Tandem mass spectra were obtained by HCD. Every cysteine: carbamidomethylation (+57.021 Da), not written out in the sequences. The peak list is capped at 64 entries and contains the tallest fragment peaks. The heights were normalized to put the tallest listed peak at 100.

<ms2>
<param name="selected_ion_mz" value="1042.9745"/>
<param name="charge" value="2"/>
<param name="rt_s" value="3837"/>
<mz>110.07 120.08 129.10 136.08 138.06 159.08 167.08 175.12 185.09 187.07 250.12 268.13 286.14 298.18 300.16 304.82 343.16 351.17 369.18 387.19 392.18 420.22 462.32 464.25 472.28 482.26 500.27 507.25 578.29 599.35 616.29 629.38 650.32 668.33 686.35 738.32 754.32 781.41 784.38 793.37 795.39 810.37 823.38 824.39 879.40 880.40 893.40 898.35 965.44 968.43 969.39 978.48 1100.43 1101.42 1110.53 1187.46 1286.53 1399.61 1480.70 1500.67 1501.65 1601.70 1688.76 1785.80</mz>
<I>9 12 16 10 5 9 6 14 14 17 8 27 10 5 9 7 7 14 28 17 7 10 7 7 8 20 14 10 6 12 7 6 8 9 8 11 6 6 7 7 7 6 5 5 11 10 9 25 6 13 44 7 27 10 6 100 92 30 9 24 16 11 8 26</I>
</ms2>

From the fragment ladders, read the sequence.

The precursor, m/z 1042.9745 with charge state 2+, has neutral mass 2083.934 Da.

y series, read from the C-terminus, starting from water plus a proton (19.018):
y1 175.12: +156.10 = R
y ion 420.22: +245.10 = possibly M + N
y ion 507.25: +87.03 = S
y ion 578.29: +71.04 = A
y ion 738.32: +160.03 = C(+57.02)
y ion 898.35: +160.03 = C(+57.02)
y ion 969.39: +71.04 = A
y ion 1100.43: +131.04 = M
y ion 1187.46: +87.03 = S
y ion 1286.53: +99.07 = V
y ion 1399.61: +113.08 = L/I
y ion 1500.67: +101.06 = T
y ion 1601.70: +101.03 = T
y ion 1785.80: +184.10 = possibly P + S
Remaining mass between the last y ion and MH+: 299.14 = a stretch that the mass alone does not identify

Starting from a proton (1.007), the b series reads from the N-terminus:
b ion 187.07: +186.06 = possibly W, or A + D, or E + G
b ion 300.16: +113.09 = L/I

Together the steps give (186.06 Da)L(184.10 Da)TTLVSMACCAS(245.10 Da)R, with each open stretch written as its mass. I and L are not distinguished.

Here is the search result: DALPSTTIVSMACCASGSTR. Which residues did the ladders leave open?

The gap of 186.06 is DA, calculated 186.064.
The gap of 184.10 is PS, calculated 184.085.
The gap of 245.10 is GST, calculated 245.101.
Peptide mass: 2083.934 Da (calculated).

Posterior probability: 99%
Ion assignments:
1187.46	y11
1286.53	y12
969.39	y9
1399.61	y13
1100.43	y10
268.13	PST-H2O internal
1785.80	y17
898.35	y8
1500.67	y14
387.19	PSTT internal
187.07	b2
175.12	y1
185.09	PS internal
500.27	PSTTI internal
738.32	y7
1601.70	y15
286.14	PST internal
507.25	y5
420.22	y4
893.40	y17++
300.16	b3
668.33	b7-H2O
159.08	a2
1688.76	y16
781.41	b8-H2O
167.08	PS-H2O internal
578.29	y6
298.18	LPS internal